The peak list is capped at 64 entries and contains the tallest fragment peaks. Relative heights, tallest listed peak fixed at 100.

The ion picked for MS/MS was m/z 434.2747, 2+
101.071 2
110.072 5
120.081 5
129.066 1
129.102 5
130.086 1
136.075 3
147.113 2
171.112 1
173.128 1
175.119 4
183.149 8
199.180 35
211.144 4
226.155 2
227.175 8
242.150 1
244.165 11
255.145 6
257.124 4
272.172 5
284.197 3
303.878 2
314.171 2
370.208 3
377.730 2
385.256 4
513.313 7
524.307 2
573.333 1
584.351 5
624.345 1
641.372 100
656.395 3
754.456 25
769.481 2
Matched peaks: 175.12 y1 +R, 272.17 y2 +P, 385.26 y3 +L, 513.31 y4 +Q, 584.35 y5 +A, 641.37 y6 +G, 754.46 y7 +L, 377.73 y7^2+, 227.18 b2 +IL, 284.20 b3 +G, 255.15 y2-17, 624.35 y6-17, 199.18 a2, 129.07 GA internal, 171.11 LG internal, 183.15 LP-28 internal, 211.14 LP internal, 242.15 QL internal, 257.12 GAQ internal, 370.21 LGAQ internal, 101.07 Q immonium
Possible peptides:
- ILGAQLPR	99%
Mods: none
Chemical formula: C39H70N12O10
Monoisotopic mass: 866.5338 Da
Precursor error: +1.2 ppm
Explained intensity: 83%
Bond coverage: 7 of 7
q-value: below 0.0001
Species: Homo sapiens

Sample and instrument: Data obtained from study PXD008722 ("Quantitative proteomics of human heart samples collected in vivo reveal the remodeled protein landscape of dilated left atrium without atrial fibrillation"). Sample species: Homo sapiens. Recorded for this sample: material: right atrium biopsy; clinical group: mitral valve regurgitation; fraction: 5. Cleavage enzyme: trypsin. Fragmentation: HCD; instrument: Q Exactive.